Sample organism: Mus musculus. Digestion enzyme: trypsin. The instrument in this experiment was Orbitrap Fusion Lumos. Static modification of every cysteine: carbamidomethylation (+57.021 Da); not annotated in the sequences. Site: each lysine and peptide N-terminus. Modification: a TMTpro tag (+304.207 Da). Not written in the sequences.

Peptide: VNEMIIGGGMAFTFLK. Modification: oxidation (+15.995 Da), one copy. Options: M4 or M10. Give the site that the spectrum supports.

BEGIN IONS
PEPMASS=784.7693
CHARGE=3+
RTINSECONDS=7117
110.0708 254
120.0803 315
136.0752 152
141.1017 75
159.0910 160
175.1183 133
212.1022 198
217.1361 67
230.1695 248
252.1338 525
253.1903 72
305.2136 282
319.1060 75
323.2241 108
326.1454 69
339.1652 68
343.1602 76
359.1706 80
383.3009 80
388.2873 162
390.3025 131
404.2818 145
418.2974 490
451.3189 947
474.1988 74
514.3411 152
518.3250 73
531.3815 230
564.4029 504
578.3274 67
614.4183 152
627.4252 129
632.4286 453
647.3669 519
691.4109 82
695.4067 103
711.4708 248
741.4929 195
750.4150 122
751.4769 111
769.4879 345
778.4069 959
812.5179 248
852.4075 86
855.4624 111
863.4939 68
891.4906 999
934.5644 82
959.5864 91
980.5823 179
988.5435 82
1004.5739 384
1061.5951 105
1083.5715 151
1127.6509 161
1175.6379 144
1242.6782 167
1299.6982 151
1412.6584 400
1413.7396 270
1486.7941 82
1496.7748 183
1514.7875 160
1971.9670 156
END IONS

Fits M10, not M4: b4 at 778.4069, b5 at 891.4906 and b6 at 1004.5739. It sits on M10: VNEMIIGGGM(+15.99)AFTFLK.

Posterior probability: 0.99
Identified fragments: {"y1": 451.32, "y2": 564.40, "y3": 711.47, "y4": 812.52, "y5": 959.59, "b1": 404.28, "b2": 518.33, "b3": 647.37, "b4": 778.41, "b5": 891.49, "b6": 1004.57, "b7": 1061.60, "b9": 1175.64, "a4": 750.42, "a5": 863.49, "GGGM(+15.99) internal": 319.11, "immonium F": 120.08, "intact tag": 305.21}